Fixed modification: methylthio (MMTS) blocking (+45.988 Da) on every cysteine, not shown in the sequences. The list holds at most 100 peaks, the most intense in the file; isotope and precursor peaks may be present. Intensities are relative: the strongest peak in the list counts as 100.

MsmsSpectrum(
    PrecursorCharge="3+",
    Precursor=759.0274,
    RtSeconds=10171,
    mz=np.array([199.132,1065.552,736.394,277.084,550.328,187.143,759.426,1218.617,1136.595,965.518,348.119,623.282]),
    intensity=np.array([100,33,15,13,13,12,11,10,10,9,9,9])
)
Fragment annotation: y4 = 550.328 | y6 = 736.394 | y9 = 1065.552 | y10 = 1136.595 | b2 = 277.084 | b3 = 348.119
Best candidate: M[Oxidation]EAALTM[Oxidation]DMLATDLADYLVR
Conf.: toss-up
Close rivals: M[Oxidation]EAALTMDM[Oxidation]LATDLADYLVR - toss-up
From protein: Argininosuccinate lyase (ARG4, P04076)
Position in protein: 362-381
Protein's organism: Saccharomyces cerevisiae

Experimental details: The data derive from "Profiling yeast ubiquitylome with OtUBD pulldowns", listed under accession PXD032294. Sampled organism(s): Saccharomyces cerevisiae. Recorded for this sample: material: whole cell lysate, affinity pulldown eluate; medium: YPD; time: mid-exponential phase. The protease here was trypsin. Analysis was carried out on Q Exactive.